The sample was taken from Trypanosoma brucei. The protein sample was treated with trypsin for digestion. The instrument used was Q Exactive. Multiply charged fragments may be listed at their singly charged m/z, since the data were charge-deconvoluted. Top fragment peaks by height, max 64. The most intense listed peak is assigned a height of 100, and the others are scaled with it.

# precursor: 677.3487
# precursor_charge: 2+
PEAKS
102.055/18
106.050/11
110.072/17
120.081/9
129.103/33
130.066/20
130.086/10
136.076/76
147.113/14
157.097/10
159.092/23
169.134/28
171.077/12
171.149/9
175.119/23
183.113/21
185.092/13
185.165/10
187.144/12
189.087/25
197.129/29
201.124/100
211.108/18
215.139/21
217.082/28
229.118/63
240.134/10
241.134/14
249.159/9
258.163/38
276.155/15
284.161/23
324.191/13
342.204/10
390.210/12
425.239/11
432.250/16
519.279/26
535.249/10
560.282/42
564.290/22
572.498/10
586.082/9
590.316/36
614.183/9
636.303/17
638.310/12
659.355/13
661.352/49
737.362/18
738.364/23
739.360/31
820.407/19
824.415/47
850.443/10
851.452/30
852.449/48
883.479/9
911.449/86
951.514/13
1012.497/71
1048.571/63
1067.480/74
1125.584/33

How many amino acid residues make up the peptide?
The peptide has 13 residues.

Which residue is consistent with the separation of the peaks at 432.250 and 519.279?
A difference of 87.029 is observed; it matches serine (S), residue mass 87.032.

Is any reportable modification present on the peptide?
No, there is none to report.

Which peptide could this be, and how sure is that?
EVLTSYAASGVEK, very high

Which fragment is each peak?
102.055 is a1, 129.103 is y1-18, 130.086 is y1-17, 136.076 is imm Y, 147.113 is y1, 157.097 is internal-GV, 171.077 is internal-TS-18, 187.144 is internal-LT-28, 189.087 is internal-TS, 197.129 is internal-LT-18, 201.124 is a2, 211.108 is b2-18, 215.139 is internal-LT, 229.118 is b2, 276.155 is y2, 324.191 is b3-18, 342.204 is b3, 425.239 is b4-18, 432.250 is y4, 519.279 is y5, 590.316 is y6, 661.352 is y7, 824.415 is y8, 911.449 is y9, 1012.497 is y10, 1125.584 is y11

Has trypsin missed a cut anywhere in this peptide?
No.

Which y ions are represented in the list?
y1, y2, y4, y5, y6, y7, y8, y9, y10 and y11.

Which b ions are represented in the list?
b2 and b3.